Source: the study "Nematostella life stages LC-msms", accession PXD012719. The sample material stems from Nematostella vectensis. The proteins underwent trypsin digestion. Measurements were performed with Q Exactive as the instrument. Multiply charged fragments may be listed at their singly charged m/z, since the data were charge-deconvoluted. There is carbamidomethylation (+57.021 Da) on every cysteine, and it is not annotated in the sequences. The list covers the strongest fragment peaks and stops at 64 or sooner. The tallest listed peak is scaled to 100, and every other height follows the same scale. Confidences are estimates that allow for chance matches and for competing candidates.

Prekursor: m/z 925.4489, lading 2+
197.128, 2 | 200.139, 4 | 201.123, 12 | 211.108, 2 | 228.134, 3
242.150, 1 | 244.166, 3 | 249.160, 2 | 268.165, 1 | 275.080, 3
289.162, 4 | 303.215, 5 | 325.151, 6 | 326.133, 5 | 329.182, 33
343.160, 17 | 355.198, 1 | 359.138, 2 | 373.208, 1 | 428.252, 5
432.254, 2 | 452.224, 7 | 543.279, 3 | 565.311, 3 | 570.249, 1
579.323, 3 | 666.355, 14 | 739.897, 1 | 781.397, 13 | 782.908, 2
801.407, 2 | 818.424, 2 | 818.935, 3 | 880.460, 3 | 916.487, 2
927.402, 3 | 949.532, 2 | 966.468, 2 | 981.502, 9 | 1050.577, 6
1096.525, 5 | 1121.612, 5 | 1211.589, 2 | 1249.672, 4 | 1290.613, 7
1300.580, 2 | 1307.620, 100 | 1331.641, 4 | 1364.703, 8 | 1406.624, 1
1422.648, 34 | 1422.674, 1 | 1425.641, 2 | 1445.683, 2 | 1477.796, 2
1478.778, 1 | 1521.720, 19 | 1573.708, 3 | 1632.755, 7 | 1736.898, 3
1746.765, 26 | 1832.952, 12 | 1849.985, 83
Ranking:
#1 SIQVDPNDTVDTLYNR (0.99)
PTMs: none | Chemical formula: C78H124N22O30 | Theoretical neutral mass: 1848.8854 Da | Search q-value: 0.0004 | Protein: 10-formyltetrahydrofolate dehydrogenase (NEMVEDRAFT_v1g200699, A7RQR3) | Position in protein: 154-169 | Observed mass: 1848.883 Da
Fragment annotation:
  200.139 int(QV-CO)
  201.123 b2
  228.134 int(QV)
  242.150 int(IQ)
  289.162 y2
  329.182 b3
  343.160 int(QVD)
  428.252 b4
  452.224 y3
  543.279 b5
  565.311 y4
  666.355 y5
  880.460 y7
  981.502 y8
  1096.525 y9
  1290.613 y11-NH3
  1307.620 y11
  1422.648 y12
  1521.720 y13
  1632.755 y14-NH3